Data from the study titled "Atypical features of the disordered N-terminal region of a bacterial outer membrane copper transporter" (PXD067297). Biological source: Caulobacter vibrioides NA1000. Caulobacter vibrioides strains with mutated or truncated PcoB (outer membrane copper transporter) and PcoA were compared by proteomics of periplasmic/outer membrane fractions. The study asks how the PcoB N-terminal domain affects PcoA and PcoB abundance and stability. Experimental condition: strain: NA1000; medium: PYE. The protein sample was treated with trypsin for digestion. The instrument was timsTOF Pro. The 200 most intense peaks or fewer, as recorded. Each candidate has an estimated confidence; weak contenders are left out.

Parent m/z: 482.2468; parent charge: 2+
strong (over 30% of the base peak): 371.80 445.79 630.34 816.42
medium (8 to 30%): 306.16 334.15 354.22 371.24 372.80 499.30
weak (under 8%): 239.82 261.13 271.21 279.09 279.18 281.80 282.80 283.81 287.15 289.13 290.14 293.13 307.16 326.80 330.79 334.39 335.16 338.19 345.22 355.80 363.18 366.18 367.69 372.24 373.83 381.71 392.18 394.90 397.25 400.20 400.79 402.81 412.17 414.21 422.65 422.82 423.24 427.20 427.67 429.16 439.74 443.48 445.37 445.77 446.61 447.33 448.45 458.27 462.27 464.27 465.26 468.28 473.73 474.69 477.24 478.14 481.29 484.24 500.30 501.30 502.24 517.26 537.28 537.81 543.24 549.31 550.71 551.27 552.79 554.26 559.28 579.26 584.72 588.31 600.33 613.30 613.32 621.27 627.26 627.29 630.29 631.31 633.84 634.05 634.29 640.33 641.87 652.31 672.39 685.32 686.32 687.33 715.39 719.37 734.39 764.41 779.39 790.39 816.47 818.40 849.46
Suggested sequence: FWMQPVR
Posterior probability: 0.95
PTMs: none; Molecular formula: C46H66N12O9S; Theoretical neutral mass: 962.4796 Da; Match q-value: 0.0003; Source protein: DUF1491 domain-containing protein (CCNA_01118, A0A0H3C766); Neutral mass: 962.479 Da
Assignments: a2 at 306.16, a2 13C at 307.16, b2 at 334.15, y3-NH3 at 354.22, y3 at 371.24, y6-NH3^2 at 400.20, precursor-NH3^2 at 473.73, y4-H2O at 481.29, y4 at 499.30, y4 13C at 500.30, int. WMQP at 543.24, y5-NH3 at 613.32, y5 at 630.34, y6 at 816.42